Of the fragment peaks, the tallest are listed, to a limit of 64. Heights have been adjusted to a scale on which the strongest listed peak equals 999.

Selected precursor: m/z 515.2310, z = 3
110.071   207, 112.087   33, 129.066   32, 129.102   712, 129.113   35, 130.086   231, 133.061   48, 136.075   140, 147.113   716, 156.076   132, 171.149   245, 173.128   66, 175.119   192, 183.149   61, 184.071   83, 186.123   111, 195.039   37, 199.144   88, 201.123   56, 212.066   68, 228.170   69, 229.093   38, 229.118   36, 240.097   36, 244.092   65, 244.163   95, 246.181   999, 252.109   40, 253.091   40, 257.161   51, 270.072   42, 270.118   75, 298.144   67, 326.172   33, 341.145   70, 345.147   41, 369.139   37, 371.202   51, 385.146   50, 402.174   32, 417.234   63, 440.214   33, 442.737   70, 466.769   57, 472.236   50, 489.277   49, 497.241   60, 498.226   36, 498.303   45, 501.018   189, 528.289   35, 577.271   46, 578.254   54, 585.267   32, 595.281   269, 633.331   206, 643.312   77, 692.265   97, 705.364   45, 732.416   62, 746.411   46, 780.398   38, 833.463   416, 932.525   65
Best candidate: NNEQDYGKPLDNH 99%
Backbone bonds with an ion: 8 of 12; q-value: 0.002; Measured neutral mass: 1542.671 Da
Matched peaks:
- 156.076: y1
- 270.118: y2
- 385.146: y3
- 498.226: y4
- 595.281: y5
- 298.144: y5++
- 780.398: y7
- 472.236: y8++
- 229.093: b2
- 252.109: y2-H2O
- 253.091: y2-NH3
- 184.071: y3-H2O++
- 577.271: y5-H2O
- 578.254: y5-NH3
- 705.364: y6-H2O
- 585.267: y10-NH3++
- 212.066: b2-NH3
- 110.071: immonium H
- 136.075: immonium Y

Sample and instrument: Protease used: trypsin. Peptides were fragmented with HCD and the spectra were recorded on Q Exactive.